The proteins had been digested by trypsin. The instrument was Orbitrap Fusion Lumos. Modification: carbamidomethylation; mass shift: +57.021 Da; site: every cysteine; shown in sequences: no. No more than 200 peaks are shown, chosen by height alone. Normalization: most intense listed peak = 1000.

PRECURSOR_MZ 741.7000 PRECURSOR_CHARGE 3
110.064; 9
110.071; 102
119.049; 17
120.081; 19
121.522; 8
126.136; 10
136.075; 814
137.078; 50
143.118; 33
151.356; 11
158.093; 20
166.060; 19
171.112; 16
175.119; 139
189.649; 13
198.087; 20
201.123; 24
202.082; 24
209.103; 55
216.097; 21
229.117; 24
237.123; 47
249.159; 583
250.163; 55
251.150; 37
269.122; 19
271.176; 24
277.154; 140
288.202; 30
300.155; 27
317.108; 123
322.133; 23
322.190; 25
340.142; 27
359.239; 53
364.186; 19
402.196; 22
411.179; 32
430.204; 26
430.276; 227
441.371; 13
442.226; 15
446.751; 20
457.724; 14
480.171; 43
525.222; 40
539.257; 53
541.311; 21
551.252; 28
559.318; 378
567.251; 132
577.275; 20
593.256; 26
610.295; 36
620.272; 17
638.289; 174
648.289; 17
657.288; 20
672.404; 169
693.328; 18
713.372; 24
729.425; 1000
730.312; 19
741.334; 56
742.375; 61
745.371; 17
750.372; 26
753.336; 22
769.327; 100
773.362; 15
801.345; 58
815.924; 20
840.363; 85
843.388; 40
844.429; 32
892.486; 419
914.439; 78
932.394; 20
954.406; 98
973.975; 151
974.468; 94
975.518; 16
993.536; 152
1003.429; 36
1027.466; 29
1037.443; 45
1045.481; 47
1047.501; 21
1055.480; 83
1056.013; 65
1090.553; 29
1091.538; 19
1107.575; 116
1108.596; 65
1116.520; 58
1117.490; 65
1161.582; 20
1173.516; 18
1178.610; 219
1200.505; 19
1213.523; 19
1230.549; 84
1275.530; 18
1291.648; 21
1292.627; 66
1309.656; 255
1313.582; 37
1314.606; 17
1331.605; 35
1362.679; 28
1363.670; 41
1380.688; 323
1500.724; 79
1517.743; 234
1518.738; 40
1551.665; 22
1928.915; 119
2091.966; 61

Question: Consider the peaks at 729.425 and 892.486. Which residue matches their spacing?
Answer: Measured gap 163.061 versus residue mass 163.063: a match to tyrosine (Y).

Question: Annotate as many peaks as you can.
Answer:
175.119,y1 +R
288.202,y2 +L
359.239,y3 +A
430.276,y4 +A
559.318,y5 +E
672.404,y6 +I
729.425,y7 +G
892.486,y8 +Y
446.751,y8^2
993.536,y9 +T
1107.575,y10 +N
1178.610,y11 +A
1309.656,y12 +M
1380.688,y13 +A
1517.743,y14 +H
815.924,y15^2 +I
973.975,y18^2 +SND
277.154,b2 +LY
364.186,b3 +S
593.256,b5 +ND
843.388,b7 +IH
914.439,b8 +A
457.724,b8^2
1045.481,b9 +M
1116.520,b10 +A
1230.549,b11 +N
1331.605,b12 +T
1551.665,b14 +YG
158.093,y1-NH3
271.176,y2-NH3
541.311,y5-H2O
975.518,y9-H2O
1090.553,y10-NH3
1161.582,y11-NH3
1291.648,y12-H2O
1292.627,y12-NH3
1362.679,y13-H2O
1363.670,y13-NH3
1500.724,y14-NH3
750.372,y14-H2O^2
1928.915,y18-H2O
2091.966,y19-H2O
1027.466,b9-H2O
1213.523,b11-NH3
1313.582,b12-H2O
657.288,b12-H2O^2
249.159,a2
143.118,internal-GI-CO
171.112,internal-GI
198.087,internal-NT-H2O
201.123,internal-DI-CO
202.082,internal-SN
209.103,internal-HA
216.097,internal-NT
229.117,internal-DI
251.150,internal-IH
300.155,internal-GIE
317.108,internal-SND
322.190,internal-IHA
340.142,internal-HAM
411.179,internal-HAMA
480.171,internal-YSND
110.071,immonium H
136.075,immonium Y
137.078,immonium Y iso1
250.163,a2 iso1
1518.738,y14 iso1

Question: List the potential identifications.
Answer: LYSNDIHAMANTYGIEAALR (prob. 99%)

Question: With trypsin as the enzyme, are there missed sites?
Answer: Zero missed sites.

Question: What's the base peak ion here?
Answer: At m/z 729.425: y7, corresponding to the last 7 residues (GIEAALR), charge 1+.